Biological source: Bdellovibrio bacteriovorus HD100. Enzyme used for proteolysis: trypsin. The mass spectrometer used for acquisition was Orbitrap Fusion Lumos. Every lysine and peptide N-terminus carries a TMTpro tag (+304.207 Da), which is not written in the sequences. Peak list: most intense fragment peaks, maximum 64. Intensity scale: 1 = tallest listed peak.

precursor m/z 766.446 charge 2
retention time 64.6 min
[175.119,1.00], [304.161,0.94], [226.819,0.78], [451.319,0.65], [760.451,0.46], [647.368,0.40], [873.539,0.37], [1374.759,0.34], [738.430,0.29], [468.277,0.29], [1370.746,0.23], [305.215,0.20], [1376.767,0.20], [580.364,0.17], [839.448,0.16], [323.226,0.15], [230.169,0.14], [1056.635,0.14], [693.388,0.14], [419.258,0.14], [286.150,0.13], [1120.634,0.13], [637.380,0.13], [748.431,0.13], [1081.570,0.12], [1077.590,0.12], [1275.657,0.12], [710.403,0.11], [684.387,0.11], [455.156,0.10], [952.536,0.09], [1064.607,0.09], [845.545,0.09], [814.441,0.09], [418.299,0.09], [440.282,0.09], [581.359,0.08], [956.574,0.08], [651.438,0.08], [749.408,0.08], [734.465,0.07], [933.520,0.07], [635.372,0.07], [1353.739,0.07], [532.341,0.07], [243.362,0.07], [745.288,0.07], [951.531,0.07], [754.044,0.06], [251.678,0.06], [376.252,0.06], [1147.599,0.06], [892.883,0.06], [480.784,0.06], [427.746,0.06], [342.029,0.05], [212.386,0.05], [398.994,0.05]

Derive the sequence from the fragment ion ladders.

The precursor is at m/z 766.446, its charge is 2+, and its neutral mass is 1530.877 Da.

y-ion ladder, read starting at the C-terminus, from H2O plus a proton (19.018):
y1 451.319: +432.301 = K(+304.21)
y2 580.364: +129.045 = E
y? 951.531: +371.167 = an open gap
y? 1064.607: +113.076 = L/I
How far from the last y ion to MH+? 467.28 = Y with the terminal +304.21

b series, N-terminal residue first, counted from a proton (1.007):
b1 468.277: +467.270 = Y with the terminal +304.21
b2 581.359: +113.082 = L/I
b3 710.403: +129.044 = E
b4 839.448: +129.045 = E
b5 952.536: +113.088 = L/I
b6 1081.570: +129.034 = E
Delta mass, final b ion to full peptide (MH+ minus water): 432.30 = K(+304.21)

With a calculated mass of 1530.879 Da, YIEEIEK is the matched peptide. Telling L from I takes more than these masses.

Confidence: near certain, 98%
Matched peaks:
m/z 305.22: tag ion
m/z 440.28: a1
m/z 451.32: y1
m/z 468.28: b1
m/z 580.36: y2
m/z 581.36: b2
m/z 710.40: b3
m/z 839.45: b4
m/z 933.52: y5-H2O
m/z 951.53: y5
m/z 952.54: b5
m/z 1064.61: y6
m/z 1081.57: b6